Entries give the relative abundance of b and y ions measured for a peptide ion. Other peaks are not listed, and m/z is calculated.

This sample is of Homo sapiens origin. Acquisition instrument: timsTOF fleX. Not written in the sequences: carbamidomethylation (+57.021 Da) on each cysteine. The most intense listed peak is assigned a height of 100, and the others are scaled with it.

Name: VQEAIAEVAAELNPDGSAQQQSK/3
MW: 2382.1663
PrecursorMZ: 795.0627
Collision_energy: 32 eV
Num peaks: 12
741.378 11 b7
840.446 19 b8
886.427 24 y17++
911.483 52 b9
921.945 53 y18++
948.438 64 y9
982.520 46 b10
1045.491 100 y10
1078.527 39 y21++
1111.563 41 b11
1159.534 53 y11
1224.647 18 b12

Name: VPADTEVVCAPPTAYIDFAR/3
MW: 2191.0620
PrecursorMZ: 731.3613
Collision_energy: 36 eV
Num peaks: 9
784.399 45 y6
811.420 5 b8
855.436 8 y7
905.446 17 y16++
956.484 31 y8
971.450 100 b9
1042.487 94 b10
1053.536 71 y9
1150.589 35 y10

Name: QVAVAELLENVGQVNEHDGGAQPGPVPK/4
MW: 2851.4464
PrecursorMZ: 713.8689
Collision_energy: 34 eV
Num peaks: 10
850.478 51 y9
893.448 53 y18++
907.500 29 y10
953.530 55 b9
973.484 13 b18++
1014.990 69 y20++
1022.527 39 y11
1067.573 16 b10
1071.532 100 y21++
1192.596 44 y23++

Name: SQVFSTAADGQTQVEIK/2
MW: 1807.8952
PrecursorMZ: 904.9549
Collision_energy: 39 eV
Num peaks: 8
902.494 43 y8
907.416 8 b9
964.437 37 b10
1017.521 100 y9
1088.558 34 y10
1092.496 21 b11
1159.595 92 y11
1193.543 20 b12

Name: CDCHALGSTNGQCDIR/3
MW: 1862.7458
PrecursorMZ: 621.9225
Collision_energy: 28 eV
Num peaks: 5
731.269 91 b13++
845.324 56 b15++
901.329 77 b8
1002.377 82 b9
1116.420 100 b10

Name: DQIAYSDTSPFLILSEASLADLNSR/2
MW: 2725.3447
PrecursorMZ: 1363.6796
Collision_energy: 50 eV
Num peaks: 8
793.336 11 b7
875.458 53 y8
894.384 63 b8
946.495 78 y9
981.416 100 b9
1075.538 32 y10
1162.570 67 y11
1451.705 26 b13

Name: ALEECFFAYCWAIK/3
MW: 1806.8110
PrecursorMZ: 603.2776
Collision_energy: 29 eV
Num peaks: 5
840.407 100 y6
897.381 43 b7
911.444 20 y7
968.418 55 b8
1058.513 77 y8

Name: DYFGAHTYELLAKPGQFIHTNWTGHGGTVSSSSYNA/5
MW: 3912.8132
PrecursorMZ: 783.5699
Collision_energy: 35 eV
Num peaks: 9
691.283 42 b6
792.331 46 b7
863.377 18 y17++
969.973 70 b17++
1026.515 88 b18++
1084.437 96 b9
1095.044 100 b19++
1145.568 58 b20++
1197.521 67 b10

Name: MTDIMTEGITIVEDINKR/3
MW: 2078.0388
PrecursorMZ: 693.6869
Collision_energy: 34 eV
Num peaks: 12
592.247 17 b5
744.407 40 y13++
774.410 23 y6
809.927 6 y14++
866.469 37 y15++
873.479 28 y7
879.359 15 b8
923.983 25 y16++
974.506 100 y17++
986.563 36 y8
992.443 17 b9
1087.611 44 y9

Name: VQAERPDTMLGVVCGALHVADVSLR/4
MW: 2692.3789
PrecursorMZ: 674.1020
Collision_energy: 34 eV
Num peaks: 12
759.436 9 y7
778.882 74 b14++
896.495 100 y8
897.442 10 b8
899.453 35 b17++
949.503 48 y18++
1009.579 36 y9
1028.483 39 b9
1053.035 28 b20++
1137.637 54 y11
1141.567 19 b10
1198.589 19 b11

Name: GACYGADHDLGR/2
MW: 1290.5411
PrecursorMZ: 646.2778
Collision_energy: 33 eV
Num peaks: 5
597.310 63 y5
695.245 77 b7
840.396 75 y8
947.331 69 b9
1003.459 100 y9

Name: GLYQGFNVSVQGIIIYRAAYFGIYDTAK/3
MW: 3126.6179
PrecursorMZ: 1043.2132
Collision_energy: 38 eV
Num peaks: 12
780.367 14 b7
879.436 46 b8
914.462 49 y8
939.512 71 y16++
968.022 67 y17++
1032.052 67 y18++
1065.536 76 b10
1077.525 57 y9
1107.589 100 b20++
1125.102 47 y20++
1174.636 64 y21++
1266.176 49 b23++

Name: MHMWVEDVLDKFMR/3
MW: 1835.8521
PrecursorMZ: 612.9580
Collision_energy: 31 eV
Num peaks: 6
809.434 45 y6
908.502 41 y7
929.364 100 b7
1023.529 32 y8
1028.433 38 b8
1152.572 70 y9